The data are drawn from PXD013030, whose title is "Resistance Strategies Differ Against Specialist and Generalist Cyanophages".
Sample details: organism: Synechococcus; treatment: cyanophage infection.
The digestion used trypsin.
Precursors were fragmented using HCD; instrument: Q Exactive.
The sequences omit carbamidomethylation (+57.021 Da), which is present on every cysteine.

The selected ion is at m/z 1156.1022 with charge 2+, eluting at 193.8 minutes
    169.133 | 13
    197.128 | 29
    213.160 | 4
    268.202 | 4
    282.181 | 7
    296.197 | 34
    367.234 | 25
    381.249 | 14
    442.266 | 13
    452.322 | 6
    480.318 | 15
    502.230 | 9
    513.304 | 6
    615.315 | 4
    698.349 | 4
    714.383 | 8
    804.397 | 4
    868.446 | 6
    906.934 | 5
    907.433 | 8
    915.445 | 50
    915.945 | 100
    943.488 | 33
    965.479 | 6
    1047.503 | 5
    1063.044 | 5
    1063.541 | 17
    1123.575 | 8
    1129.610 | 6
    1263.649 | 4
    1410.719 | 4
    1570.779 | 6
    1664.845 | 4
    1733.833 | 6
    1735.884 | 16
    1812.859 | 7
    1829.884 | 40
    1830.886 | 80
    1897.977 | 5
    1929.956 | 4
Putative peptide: LVFSEPLDTSVSLNNSTFNVK
Confidence in the match: weak
Not ruled out: -
Measured neutral mass: 2310.190 Da
Peak labels:
213.160: b2
868.446: y16(2+)
1123.575: y10
1410.719: y13
1735.884: y16